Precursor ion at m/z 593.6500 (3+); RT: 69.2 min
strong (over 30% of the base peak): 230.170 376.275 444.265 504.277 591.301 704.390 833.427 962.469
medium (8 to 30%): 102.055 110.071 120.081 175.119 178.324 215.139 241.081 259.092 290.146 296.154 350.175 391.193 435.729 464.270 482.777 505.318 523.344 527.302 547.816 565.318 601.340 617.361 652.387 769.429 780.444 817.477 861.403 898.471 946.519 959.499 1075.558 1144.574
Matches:
1) (+229.16)-DVM(+15.99)LEELSLLTN(+0.98)R - 99%
Mods: a TMT 6/10/11-plex tag on the N-terminus, oxidation on M3 and deamidation on N12; Molecular formula: C73[13C]4H132N17[15N]O27S; Precursor mass error: -3.0 ppm; Matched intensity: 68%; Cleavages seen: 11 of 12; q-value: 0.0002; Protein's organism: Mus musculus; Order not fixed by the main ion series: D1-V2
Ion assignments:
b(4) 704.390
b(3) 591.301
b(6) 962.469
cleaved tag 230.170
y(4) 504.277
b(2) 444.265
b(5) 833.427
y(5) 617.361
Imm-E 102.055
y(3) 391.193
y(1) 175.119
y(8) 946.519
y(7) 817.477
y(2) 290.146
b(8)-H2O 1144.574
b(6)-CH4SO 898.471
int. EE 259.092
b(3)-CH4SO 527.302
int. EE-H2O 241.081
b(5)-CH4SO 769.429
b(7) 1075.558
int. LT 215.139

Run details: Sample from Mus musculus. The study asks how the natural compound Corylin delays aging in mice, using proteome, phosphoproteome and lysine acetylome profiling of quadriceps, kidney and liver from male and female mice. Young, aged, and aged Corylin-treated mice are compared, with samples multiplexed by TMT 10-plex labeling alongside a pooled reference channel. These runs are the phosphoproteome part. Conditions of this sample: strain: C57BL/6J; material: quadriceps muscle; extract: TiO2 phosphopeptide enrichment (acetyl-lysine flow-through); sex: female; mixed groups: young, aged, aged + Corylin, pooled reference. Enzymatic digestion was performed using trypsin. MS/MS acquired on Orbitrap Fusion Lumos.